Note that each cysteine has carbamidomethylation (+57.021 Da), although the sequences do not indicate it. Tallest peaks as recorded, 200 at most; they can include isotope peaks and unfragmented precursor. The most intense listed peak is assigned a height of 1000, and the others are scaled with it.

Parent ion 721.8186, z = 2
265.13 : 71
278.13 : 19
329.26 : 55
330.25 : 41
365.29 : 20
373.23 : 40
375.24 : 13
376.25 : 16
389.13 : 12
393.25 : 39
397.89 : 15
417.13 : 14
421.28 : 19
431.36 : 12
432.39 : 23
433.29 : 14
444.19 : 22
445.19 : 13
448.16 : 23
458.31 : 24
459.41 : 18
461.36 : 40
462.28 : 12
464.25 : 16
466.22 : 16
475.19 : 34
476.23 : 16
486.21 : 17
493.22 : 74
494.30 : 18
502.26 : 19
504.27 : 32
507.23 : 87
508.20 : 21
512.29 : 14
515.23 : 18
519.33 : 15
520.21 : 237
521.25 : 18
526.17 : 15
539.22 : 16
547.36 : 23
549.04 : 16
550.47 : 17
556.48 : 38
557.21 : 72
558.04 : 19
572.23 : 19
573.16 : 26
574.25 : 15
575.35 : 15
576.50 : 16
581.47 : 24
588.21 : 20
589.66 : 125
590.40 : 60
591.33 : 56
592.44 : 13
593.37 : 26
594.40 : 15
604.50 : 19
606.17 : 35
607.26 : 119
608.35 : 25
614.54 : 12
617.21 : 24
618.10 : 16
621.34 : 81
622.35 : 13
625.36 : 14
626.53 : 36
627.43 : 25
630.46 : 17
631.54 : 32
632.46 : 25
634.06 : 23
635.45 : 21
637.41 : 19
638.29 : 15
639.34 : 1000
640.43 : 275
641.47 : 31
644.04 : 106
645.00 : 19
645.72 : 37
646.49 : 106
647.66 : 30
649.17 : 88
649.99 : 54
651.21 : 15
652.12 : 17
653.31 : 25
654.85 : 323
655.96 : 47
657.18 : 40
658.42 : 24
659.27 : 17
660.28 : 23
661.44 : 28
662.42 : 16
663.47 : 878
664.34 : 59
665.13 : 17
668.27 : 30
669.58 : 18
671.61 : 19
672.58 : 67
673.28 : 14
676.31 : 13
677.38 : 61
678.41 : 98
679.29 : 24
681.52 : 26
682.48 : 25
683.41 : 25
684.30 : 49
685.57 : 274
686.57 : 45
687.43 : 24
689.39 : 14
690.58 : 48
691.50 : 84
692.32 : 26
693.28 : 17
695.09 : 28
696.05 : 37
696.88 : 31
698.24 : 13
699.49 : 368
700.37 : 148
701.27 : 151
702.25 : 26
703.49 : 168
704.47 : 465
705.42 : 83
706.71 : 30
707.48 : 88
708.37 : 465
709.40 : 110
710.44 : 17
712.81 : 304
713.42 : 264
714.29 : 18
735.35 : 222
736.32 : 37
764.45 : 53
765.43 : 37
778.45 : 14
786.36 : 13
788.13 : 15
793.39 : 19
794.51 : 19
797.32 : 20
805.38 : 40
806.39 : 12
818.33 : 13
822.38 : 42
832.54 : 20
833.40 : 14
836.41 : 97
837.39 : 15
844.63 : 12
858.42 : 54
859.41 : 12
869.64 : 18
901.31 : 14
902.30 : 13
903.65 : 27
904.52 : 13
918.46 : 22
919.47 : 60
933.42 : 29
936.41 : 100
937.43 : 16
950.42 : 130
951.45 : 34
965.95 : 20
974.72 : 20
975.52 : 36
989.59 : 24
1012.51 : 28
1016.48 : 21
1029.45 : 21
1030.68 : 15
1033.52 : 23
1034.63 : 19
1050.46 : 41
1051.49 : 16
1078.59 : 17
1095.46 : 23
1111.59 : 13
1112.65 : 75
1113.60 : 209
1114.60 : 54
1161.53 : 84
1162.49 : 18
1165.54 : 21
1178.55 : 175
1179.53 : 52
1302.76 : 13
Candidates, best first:
1. YNSQNQSNNQFV (confidence 0.99)
Molecular formula: C60H87N19O23
Intensity explained: 23%
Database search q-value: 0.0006
Organism: Homo sapiens
Measured neutral mass: 1441.623 Da
Residues the ladder does not order: Y1-N2, S3-Q4, F11-V12
Annotation: y2 (265.13), y3 (393.25), b4-H2O (475.19), b4 (493.22), b4 M+1 (494.30), y4 (507.23), y4 M+1 (508.20), b5 (607.26), b5 M+1 (608.35), y5 (621.34), y5 M+1 (622.35), y6 (708.37), y6 M+1 (709.40), p-H2O 2+ (712.81), b6 (735.35), b6 M+1 (736.32), b7-NH3 (805.38), b7-NH3 M+1 (806.39), b7 (822.38), y7 (836.41), y7 M+1 (837.39), b8-H2O (918.46), b8-NH3 (919.47), y8-NH3 (933.42), b8 (936.41), b8 M+1 (937.43), y8 (950.42), y8 M+1 (951.45), b9-NH3 (1033.52), b9-NH3 M+1 (1034.63), b9 (1050.46), b9 M+1 (1051.49), b10-NH3 (1161.53), b10-NH3 M+1 (1162.49), y10 (1165.54), b10 (1178.55), b10 M+1 (1179.53)

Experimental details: The biological source of the sample is Homo sapiens. The sample: method: Orbitrap Fusion Lumos, trypsin digest, CID. Proteolysis was carried out with trypsin. Dissociation method: CID. Fragment masses are of low resolution, good to about 0.5 m/z.